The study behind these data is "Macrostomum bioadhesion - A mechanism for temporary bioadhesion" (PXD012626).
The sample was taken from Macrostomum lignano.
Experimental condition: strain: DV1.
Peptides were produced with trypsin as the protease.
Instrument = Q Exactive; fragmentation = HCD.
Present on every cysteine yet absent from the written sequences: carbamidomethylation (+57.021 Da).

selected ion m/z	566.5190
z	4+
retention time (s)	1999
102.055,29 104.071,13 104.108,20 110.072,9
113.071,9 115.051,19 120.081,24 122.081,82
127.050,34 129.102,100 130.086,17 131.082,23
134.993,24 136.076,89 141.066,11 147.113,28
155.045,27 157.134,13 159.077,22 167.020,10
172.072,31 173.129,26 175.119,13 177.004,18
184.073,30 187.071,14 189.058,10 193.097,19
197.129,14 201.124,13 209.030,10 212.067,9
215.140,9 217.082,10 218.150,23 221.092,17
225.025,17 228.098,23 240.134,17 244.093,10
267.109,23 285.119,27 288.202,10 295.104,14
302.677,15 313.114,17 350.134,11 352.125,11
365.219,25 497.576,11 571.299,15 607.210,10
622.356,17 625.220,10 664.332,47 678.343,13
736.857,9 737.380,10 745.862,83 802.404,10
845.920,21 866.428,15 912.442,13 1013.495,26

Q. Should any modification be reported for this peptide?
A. No, nothing to report.

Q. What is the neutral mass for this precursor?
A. Neutral mass = 4 × (m/z − 1.00728) = 2262.047 Da.

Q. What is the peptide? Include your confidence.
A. {"GNGTGGESIYGEKFEDEKFAK": "99%"}

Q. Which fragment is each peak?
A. 129.102 (y1-H2O); 136.076 (Imm-Y); 745.862 (y12^2); 664.332 (y11^2); 172.072 (b2); 102.055 (Imm-E); 147.113 (y1); 155.045 (b2-NH3); 1013.495 (y8); 365.219 (y3); 120.081 (Imm-F); 218.150 (y2); 131.082 (int GT-CO); 159.077 (int GT); 845.920 (y14^2); 115.051 (int GG); 193.097 (int YG-CO); 622.356 (y5); 313.114 (b4-NH3); 130.086 (y1-NH3); 221.092 (int YG); 302.677 (y5-H2O^2); 866.428 (y7); 571.299 (y9^2); 187.071 (int GE); 201.124 (y2-NH3); 497.576 (y12^3); 350.134 (int YGE); 141.066 (int GT-H2O); 244.093 (int GGE); 802.404 (y13^2); 737.380 (y6); 217.082 (int ES); 212.067 (b3-NH3); 736.857 (y12-H2O^2)

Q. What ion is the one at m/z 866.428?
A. m/z 866.428: y7, the last 7 residues (EDEKFAK), charge 1+.